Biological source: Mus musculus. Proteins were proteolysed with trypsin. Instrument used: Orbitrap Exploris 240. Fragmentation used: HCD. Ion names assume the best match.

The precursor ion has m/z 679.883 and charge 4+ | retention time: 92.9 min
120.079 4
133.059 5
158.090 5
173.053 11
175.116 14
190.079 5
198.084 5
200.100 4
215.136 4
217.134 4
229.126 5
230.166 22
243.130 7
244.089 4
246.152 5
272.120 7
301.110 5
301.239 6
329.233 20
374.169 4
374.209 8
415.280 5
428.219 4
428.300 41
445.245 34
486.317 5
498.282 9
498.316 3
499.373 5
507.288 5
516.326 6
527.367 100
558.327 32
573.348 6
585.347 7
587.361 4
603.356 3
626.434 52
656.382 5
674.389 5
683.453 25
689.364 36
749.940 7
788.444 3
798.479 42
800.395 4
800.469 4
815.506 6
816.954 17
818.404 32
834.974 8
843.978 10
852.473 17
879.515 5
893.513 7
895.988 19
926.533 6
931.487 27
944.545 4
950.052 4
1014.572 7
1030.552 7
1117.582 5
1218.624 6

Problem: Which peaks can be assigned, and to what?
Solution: 175.116 = y1, 246.152 = y2, 374.209 = y3, 445.245 = y4, 558.327 = y5, 689.364 = y6, 818.404 = y7, 931.487 = y8, 1030.552 = y9, 1117.582 = y10, 1218.624 = y11, 788.444 = y12^2, 816.954 = y13^2, 852.473 = y14^2, 895.988 = y15^2, 329.233 = b1, 428.300 = b2, 527.367 = b3, 626.434 = b4, 683.453 = b5, 798.479 = b6, 926.533 = b7, 749.940 = b11^2, 800.469 = b12^2, 843.978 = b13^2, 893.513 = b14^2, 950.052 = b15^2, 1014.572 = b16^2, 158.090 = y1-17, 229.126 = y2-17, 428.219 = y4-17, 800.395 = y7-18, 834.974 = b13-18^2, 301.239 = a1, 499.373 = a3, 173.053 = GD internal, 200.100 = AQ internal, 215.136 = LE-28 internal, 243.130 = LE internal, 244.089 = DQ internal, 272.120 = VGD internal, 301.110 = GDQ internal, 374.169 = LEM internal, 415.280 = GK(+229.16) internal, 486.317 = AGK(+229.16) internal, 498.316 = GK(+229.16)T-18 internal, 516.326 = GK(+229.16)T internal, 573.348 = SAGK(+229.16) internal, 587.361 = AGK(+229.16)T internal, 603.356 = GK(+229.16)TS internal, 230.166 = whole tag

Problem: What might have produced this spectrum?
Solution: (+229.16)-VVVVGDQSAGK(+229.16)TSVLEMIAQAR (prob. 99%)